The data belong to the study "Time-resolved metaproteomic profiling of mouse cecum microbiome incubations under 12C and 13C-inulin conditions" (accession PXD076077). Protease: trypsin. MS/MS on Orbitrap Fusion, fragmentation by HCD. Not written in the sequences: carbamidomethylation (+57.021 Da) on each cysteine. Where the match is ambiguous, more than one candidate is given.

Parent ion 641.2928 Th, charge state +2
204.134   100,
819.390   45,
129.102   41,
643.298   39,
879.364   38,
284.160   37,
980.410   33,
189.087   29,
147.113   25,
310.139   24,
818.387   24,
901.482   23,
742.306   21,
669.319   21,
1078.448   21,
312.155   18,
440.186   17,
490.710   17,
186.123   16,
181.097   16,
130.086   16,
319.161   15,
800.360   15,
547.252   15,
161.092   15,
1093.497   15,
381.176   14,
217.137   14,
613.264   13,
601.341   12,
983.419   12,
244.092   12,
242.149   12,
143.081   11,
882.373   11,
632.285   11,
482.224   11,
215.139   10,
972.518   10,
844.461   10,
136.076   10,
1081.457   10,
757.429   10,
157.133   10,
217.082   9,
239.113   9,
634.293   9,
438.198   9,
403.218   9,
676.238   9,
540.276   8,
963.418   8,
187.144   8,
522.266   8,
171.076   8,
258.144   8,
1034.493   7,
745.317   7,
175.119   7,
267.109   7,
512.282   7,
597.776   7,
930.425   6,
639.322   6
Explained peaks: 147.113: y1, 204.134: y2, 319.161: y3, 482.224: y4, 613.264: y5, 742.306: y6, 879.364: y7, 440.186: y7^2+, 980.410: y8, 490.710: y8^2+, 1093.497: y9, 547.252: y9^2+, 597.776: y10^2+, 189.087: b2, 403.218: b4, 540.276: b5, 669.319: b6, 800.360: b7, 963.418: b8, 1078.448: b9, 129.102: y1-18, 130.086: y1-17, 186.123: y2-18, 171.076: b2-18, 284.160: b3-18, 522.266: b5-18, 161.092: a2, 512.282: a5, 632.285: p-18^2+, 187.144: TL-28 internal, 215.139: TL internal, 239.113: TH internal, 267.109: HE internal, 136.076: Imm-Y
Interpretation: STLTHEMYDGK
Match confidence: near certain, 99%
Backbone bonds with an ion: 10 of 10 | Order not shown by the fragments: none